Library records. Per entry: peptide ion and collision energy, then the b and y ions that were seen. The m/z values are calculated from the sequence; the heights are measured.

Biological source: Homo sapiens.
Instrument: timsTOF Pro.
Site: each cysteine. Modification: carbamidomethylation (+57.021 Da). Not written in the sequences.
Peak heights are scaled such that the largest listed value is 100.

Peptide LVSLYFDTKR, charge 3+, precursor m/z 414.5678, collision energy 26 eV
213.160 (37) [b2] / 300.192 (13) [b3] / 303.214 (20) [y2] / 333.682 (24) [y5 2+] / 404.262 (32) [y3]
415.214 (35) [y6 2+] / 515.272 (27) [y8 2+] / 519.289 (77) [y4] / 666.357 (90) [y5] / 829.420 (100) [y6]
942.504 (4) [y7] / 1029.536 (10) [y8]

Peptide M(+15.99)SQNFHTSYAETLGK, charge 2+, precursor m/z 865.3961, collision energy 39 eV
418.266 (100) [y4] / 477.176 (87) [b4] / 624.245 (84) [b5] / 868.441 (55) [y8] / 969.489 (42) [y9]
1106.548 (40) [y10] / 1112.447 (54) [b9] / 1312.526 (15) [b11]

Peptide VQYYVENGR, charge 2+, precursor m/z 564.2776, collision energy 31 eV
228.134 (38) [b2] / 232.140 (7) [y2] / 346.183 (37) [y3] / 391.198 (32) [b3] / 475.226 (37) [y4]
574.294 (18) [y5] / 737.358 (100) [y6] / 900.421 (56) [y7]

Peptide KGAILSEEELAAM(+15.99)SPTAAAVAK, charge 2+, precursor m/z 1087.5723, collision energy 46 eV
317.218 (47) [y3] / 370.245 (51) [b4] / 388.255 (94) [y4] / 459.293 (100) [y5] / 483.329 (11) [b5]
530.330 (24) [y6] / 570.361 (54) [b6] / 631.377 (73) [y7] / 699.404 (54) [b7] / 728.430 (71) [y8]
815.462 (28) [y9] / 828.446 (52) [b8] / 962.498 (12) [y10] / 1033.535 (62) [y11] / 1070.573 (44) [b10]
1104.572 (26) [y12] / 1141.610 (45) [b11] / 1212.647 (12) [b12] / 1217.656 (45) [y13] / 1346.698 (61) [y14]
1359.682 (22) [b13]

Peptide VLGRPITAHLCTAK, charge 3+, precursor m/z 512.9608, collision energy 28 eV
319.198 (23) [y3] / 365.189 (25) [y6 2+] / 400.708 (68) [y7 2+] / 426.282 (42) [b4] / 473.285 (100) [b9 2+]
479.228 (48) [y4] / 523.335 (11) [b5] / 529.827 (77) [b10 2+] / 592.312 (57) [y5] / 609.842 (24) [b11 2+]
636.419 (36) [b6] / 662.861 (96) [y12 2+] / 719.403 (72) [y13 2+] / 729.371 (31) [y6] / 737.467 (27) [b7]
800.408 (25) [y7] / 808.504 (96) [b8] / 901.456 (30) [y8]

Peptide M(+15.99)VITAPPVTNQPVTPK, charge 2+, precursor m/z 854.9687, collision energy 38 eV
244.166 (52) [y2] / 247.111 (71) [b2] / 345.213 (36) [y3] / 360.195 (79) [b3] / 461.243 (39) [b4]
532.280 (45) [b5] / 541.334 (7) [y5] / 629.333 (29) [b6] / 669.393 (7) [y6] / 783.436 (7) [y7]
884.484 (16) [y8] / 1080.605 (21) [y10] / 1177.658 (100) [y11] / 1248.695 (36) [y12] / 1349.742 (51) [y13]
1462.826 (9) [y14]

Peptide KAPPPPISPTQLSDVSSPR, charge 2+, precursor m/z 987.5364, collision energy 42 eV
297.192 (63) [b3] / 394.245 (78) [b4] / 545.304 (67) [y5] / 701.434 (100) [b7] / 986.567 (57) [b10]
988.506 (24) [y9] / 1186.606 (54) [y11]

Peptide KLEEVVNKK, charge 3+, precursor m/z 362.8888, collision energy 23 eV
275.208 (100) [y2] / 389.251 (78) [y3] / 488.319 (100) [y4] / 500.271 (55) [b4] / 599.340 (100) [b5]
698.408 (86) [b6] / 716.430 (18) [y6]

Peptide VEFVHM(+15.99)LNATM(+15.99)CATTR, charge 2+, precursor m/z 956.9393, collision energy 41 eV
376.187 (55) [b3] / 377.214 (99) [y3] / 448.251 (20) [y4] / 612.314 (100) [b5] / 759.349 (38) [b6]
927.402 (27) [y8] / 986.476 (9) [b8] / 1057.514 (38) [b9] / 1154.529 (9) [y10]

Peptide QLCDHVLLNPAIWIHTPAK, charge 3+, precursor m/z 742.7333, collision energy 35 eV
277.158 (61) [y5 2+] / 315.203 (73) [y3] / 333.700 (65) [y6 2+] / 377.171 (100) [b6 2+] / 416.250 (98) [y4]
426.740 (40) [y7 2+] / 433.713 (55) [b7 2+] / 483.282 (54) [y8 2+] / 490.255 (58) [b8 2+] / 547.277 (54) [b9 2+]
553.309 (86) [y5] / 567.327 (63) [y10 2+] / 595.803 (39) [b10 2+] / 624.348 (57) [y11 2+] / 631.322 (59) [b11 2+]
654.266 (39) [b5] / 666.393 (45) [y6] / 680.890 (38) [y12 2+] / 687.864 (35) [b12 2+] / 753.335 (56) [b6]
780.903 (73) [b13 2+] / 852.473 (84) [y7] / 855.496 (38) [y15 2+] / 866.419 (39) [b7] / 905.975 (19) [b15 2+]
956.499 (52) [b16 2+] / 965.557 (55) [y8] / 979.503 (42) [b8] / 993.025 (46) [y17 2+] / 1036.594 (10) [y9]
1040.543 (18) [b18 2+] / 1093.546 (33) [b9] / 1133.647 (44) [y10] / 1247.690 (17) [y11] / 1261.636 (46) [b11]
1360.774 (18) [y12]